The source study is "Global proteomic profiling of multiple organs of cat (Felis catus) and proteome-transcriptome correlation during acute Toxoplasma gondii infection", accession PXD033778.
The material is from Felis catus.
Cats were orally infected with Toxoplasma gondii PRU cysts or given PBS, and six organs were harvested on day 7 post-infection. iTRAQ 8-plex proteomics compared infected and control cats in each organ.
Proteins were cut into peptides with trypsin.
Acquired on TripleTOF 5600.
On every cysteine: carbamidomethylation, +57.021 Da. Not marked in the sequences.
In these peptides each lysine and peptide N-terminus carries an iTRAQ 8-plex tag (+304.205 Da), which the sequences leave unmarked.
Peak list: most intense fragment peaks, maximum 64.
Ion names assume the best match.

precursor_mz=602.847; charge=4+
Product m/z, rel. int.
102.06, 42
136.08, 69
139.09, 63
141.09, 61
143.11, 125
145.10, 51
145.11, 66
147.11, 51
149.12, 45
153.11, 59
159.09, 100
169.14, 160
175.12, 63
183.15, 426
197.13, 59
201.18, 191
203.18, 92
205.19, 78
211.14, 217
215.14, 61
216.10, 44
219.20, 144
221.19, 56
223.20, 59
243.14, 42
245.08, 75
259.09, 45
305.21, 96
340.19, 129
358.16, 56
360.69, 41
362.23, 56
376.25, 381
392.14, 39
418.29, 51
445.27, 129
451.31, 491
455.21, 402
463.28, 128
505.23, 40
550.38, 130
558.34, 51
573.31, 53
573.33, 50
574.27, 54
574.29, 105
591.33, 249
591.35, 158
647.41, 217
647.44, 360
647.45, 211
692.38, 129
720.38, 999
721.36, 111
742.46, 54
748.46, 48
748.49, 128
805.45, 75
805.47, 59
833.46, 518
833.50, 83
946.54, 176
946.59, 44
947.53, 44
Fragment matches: y1 (451.31) | y2 (550.38) | y3 (647.44) | y4 (748.49) | b1 (376.25) | b2 (463.28) | b4 (720.38) | b5 (833.46) | b6 (946.54) | b2-H2O (445.27) | b3-H2O (573.33) | a4 (692.38) | int. IP-CO (183.15) | int. IP (211.14) | int. IT (215.14) | int. SQ (216.10) | int. ED (245.08) | int. PIE (340.19) | int. EDF (392.14) | int. PIED (455.21) | int. IEDF (505.23) | immonium E (102.06)
Candidate: ASQELIPIEDFITPVK
Estimated probability: 90%
Elemental formula: C97[13C]14H182N24[15N]2O32
Monoisotopic mass: 2407.3824 Da
Share of listed intensity explained: 59%
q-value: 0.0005
Organism: Felis catus
Order not shown by the fragments: Q3-E4, P7-I12